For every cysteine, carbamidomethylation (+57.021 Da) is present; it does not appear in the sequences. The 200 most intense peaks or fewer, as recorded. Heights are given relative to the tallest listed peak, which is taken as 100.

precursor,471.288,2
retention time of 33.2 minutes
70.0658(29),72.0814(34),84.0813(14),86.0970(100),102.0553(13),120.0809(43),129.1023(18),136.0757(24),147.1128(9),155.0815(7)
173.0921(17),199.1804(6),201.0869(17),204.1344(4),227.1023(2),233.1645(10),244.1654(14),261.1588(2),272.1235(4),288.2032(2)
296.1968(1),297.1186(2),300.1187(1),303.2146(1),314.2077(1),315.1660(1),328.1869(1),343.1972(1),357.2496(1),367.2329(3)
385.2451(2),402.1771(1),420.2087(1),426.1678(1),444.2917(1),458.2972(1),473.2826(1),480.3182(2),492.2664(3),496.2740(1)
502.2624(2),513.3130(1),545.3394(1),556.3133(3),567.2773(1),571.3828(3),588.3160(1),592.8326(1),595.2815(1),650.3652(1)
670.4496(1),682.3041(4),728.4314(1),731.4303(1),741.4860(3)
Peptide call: AEAVLTLPK
ID confidence: 99%
Monoisotopic mass: 940.5593 Da | Intensity explained: 68% | Bonds covered: 7 of 8 | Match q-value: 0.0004
Peak assignments:
| m/z | ion |
|---|---|
| 70.0658 | immonium P |
| 72.0814 | immonium V |
| 84.0813 | immonium K-NH3 |
| 86.0970 | immonium L/I |
| 102.0553 | immonium E |
| 129.1023 | y1-H2O |
| 147.1128 | y1 |
| 173.0921 | a2 |
| 201.0869 | b2 |
| 244.1654 | y2 |
| 272.1235 | b3 |
| 296.1968 | int(VLT-H2O) |
| 314.2077 | int(VLT) |
| 357.2496 | y3 |
| 385.2451 | int(AVLT) |
| 458.2972 | y4 |
| 571.3828 | y5 |
| 670.4496 | y6 |
| 741.4860 | y7 |

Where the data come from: Protease: trypsin. Acquired on Q Exactive HF.